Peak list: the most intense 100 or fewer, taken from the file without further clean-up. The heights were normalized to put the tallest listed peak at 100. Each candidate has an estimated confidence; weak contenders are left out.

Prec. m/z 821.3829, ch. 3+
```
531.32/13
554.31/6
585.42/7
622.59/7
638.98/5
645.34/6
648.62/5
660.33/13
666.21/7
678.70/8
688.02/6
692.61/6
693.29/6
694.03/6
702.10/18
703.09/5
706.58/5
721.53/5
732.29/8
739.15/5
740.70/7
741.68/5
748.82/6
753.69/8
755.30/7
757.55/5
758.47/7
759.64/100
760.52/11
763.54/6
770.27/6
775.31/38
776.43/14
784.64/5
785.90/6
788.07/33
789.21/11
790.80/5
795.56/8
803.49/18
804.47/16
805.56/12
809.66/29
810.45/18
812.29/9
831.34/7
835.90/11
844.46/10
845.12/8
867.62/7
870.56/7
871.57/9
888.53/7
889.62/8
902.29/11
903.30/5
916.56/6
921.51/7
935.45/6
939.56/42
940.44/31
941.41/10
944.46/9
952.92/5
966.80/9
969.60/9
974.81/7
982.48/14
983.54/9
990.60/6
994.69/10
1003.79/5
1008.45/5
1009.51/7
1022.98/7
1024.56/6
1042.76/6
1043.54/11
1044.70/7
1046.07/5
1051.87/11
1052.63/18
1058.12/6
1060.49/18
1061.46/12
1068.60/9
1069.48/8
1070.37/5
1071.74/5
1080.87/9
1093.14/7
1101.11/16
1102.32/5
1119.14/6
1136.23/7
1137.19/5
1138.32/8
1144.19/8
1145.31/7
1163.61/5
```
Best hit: NFSNVAHIVSGFEGDLDENNQR - 99%
PTMs: none
Calculated mass: 2461.1258 Da
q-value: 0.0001
Observed mass: 2461.127 Da
Residues whose order the peaks leave open: N1-F2, S3-V9, S10-E13, G14-D15, N19-R22
Identified fragments: y(6)+ at 775.31 | b(15)++ at 788.07 | b(13)++ at 702.10 | y(9)+ at 1060.49 | y(20)++ at 1101.11 | y(6)+ 13C at 776.43 | b(9)+ at 982.48 | y(4)+ at 531.32 | y(5)+ at 660.33 | y(9)+ 13C at 1061.46 | b(16)++ at 844.46 | b(18)++ at 966.80 | b(9)+ 13C at 983.54 | y(7)+ at 888.53

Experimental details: Species listed for the study: Bathymodiolus thermophilus and Bathymodiolus azoricus. Sample details: material: gill tissue. Digestion protease: trypsin. MS2 resolution: low (0.5 m/z tolerance).